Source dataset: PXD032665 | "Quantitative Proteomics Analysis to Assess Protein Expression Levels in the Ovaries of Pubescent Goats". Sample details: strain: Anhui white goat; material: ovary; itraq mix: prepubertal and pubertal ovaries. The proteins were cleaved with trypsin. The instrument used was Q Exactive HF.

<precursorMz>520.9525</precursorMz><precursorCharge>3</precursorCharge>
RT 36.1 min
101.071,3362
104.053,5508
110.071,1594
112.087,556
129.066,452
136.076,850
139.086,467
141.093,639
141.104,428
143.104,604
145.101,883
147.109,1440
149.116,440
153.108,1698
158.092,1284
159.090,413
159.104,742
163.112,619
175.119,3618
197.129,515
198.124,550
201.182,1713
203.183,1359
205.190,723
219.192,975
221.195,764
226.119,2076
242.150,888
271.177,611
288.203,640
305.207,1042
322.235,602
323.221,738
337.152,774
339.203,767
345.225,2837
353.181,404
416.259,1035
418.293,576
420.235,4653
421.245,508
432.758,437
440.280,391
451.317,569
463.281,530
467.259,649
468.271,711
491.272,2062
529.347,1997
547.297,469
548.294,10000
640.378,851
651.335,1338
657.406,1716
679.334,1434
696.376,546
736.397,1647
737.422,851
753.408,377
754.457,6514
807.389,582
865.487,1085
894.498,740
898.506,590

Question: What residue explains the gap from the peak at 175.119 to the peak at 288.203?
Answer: A difference of 113.084 is observed; it matches leucine or isoleucine (L/I), residue mass 113.084.

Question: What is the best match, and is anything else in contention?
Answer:
1. [iTRAQ8plex]-DAGMQPQLQIR 0.99

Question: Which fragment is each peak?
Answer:
b3: 548.294
y6: 754.457
M immonium: 104.053
b1: 420.235
y1: 175.119
Q immonium: 101.071
int QP: 226.119
b2: 491.272
y4: 529.347
y5: 657.406
b4: 679.334
a4: 651.335
y1-17: 158.092
y7-17: 865.487
y3: 416.259
int QL: 242.150
y6-17: 737.422
y5-17: 640.378
int PQL: 339.203
int QPQL: 467.259
y2: 288.203
y2-17: 271.177
b5: 807.389
R-17 immonium: 112.087
int QP-28: 198.124
a2: 463.281
int AG: 129.066

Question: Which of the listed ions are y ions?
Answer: y1, y2, y3, y4, y5 and y6.